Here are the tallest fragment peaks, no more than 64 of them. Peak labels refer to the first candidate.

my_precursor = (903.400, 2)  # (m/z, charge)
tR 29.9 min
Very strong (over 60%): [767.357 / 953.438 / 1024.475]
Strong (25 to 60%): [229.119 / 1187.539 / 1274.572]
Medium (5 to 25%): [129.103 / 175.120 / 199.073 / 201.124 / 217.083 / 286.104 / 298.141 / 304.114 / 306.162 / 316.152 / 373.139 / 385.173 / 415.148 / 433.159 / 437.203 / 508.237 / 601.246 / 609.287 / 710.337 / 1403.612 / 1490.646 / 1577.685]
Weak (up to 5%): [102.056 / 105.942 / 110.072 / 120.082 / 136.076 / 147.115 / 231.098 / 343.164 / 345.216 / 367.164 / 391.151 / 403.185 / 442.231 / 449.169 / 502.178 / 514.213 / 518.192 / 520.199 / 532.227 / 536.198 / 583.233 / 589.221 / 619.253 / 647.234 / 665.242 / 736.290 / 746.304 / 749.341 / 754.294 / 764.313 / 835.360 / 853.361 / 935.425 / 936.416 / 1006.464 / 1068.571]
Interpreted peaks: 175.120 y1; 306.162 y2; 437.203 y3; 508.237 y4; 609.287 y5; 710.337 y6; 767.357 y7; 953.438 y8; 1024.475 y9; 1187.539 y10; 1274.572 y11; 1403.612 y12; 1490.646 y13; 1577.685 y14; 229.119 b2; 316.152 b3; 403.185 b4; 532.227 b5; 853.361 b8; 749.341 y7-H2O; 935.425 y8-H2O; 936.416 y8-NH3; 1006.464 y9-H2O; 298.141 b3-H2O; 385.173 b4-H2O; 514.213 b5-H2O; 601.246 b6-H2O; 764.313 b7-H2O; 201.124 a2; 199.073 int. ES-H2O; 217.083 int. ES; 286.104 int. ESS-H2O; 304.114 int. ESS; 391.151 int. SSES; 433.159 int. ESSE; 102.056 immonium E; 136.076 immonium Y
Suggested sequence: VESSESYAWGTTAMMR (99%)
Chemical formula: C76H116N20O27S2 | Protein match: Type I secretion outer membrane protein, TolC family (DVU_1013, Q72DB6) | Location: 300-315 | Order taken from the database: V1-E2

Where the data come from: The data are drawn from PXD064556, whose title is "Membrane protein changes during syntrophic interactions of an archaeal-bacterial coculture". Species listed for the study: Nitratidesulfovibrio vulgaris str. Hildenborough and Methanococcus maripaludis S2. The sample: material: whole cells; medium: CCMA medium, anaerobic, 37 °C; time: stationary phase. Enzymatic digestion was performed using trypsin. Instrument used: Orbitrap Exploris 480. Fragmentation used: HCD.